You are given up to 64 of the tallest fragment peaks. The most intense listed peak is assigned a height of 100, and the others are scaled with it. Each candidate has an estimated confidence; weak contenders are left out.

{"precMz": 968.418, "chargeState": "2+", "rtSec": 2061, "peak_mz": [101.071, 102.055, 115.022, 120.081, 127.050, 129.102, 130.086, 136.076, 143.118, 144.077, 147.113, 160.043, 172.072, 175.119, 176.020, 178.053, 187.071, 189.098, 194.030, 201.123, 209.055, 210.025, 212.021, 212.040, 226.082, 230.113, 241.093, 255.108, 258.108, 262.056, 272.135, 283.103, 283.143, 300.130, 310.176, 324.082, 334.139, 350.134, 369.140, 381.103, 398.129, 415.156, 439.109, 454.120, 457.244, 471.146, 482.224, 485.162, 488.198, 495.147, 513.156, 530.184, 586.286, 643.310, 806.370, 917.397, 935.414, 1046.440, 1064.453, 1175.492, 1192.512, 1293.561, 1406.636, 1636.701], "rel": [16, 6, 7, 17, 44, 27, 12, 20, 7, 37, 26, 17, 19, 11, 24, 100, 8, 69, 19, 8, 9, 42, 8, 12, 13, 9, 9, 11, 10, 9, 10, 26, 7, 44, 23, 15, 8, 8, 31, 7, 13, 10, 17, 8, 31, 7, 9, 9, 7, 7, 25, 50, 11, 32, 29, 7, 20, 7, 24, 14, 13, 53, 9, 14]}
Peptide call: [Carbamidomethyl]-NQDDITQEEYGEFYK
Certainty: 70%
Competing matches: another sequence or form, probability 30%
Observed mass: 1934.821 Da
Matched peaks: 101.071 is Q immonium, 102.055 is E immonium, 120.081 is F immonium, 129.102 is y1-H2O, 130.086 is y1-NH3, 136.076 is Y immonium, 144.077 is a1, 147.113 is y1, 172.072 is b1, 187.071 is internal GE, 230.113 is internal TQ, 258.108 is internal QE, 272.135 is a2, 283.103 is b2-NH3, 300.130 is b2, 310.176 is y2, 334.139 is internal GEF, 350.134 is internal EYG, 398.129 is b3-NH3, 415.156 is b3, 457.244 is y3, 488.198 is internal TQEE, 513.156 is b4-NH3, 530.184 is b4, 586.286 is y4, 643.310 is y5, 806.370 is y6, 917.397 is y7-H2O, 935.414 is y7, 1046.440 is y8-H2O, 1064.453 is y8, 1175.492 is y9-NH3, 1192.512 is y9, 1293.561 is y10, 1406.636 is y11, 1636.701 is y13

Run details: Sample organism: Macrostomum lignano. The sample: strain: DV1; material: adhesive footprints. Protein cleavage by trypsin. Which instrument and fragmentation? Q Exactive and HCD.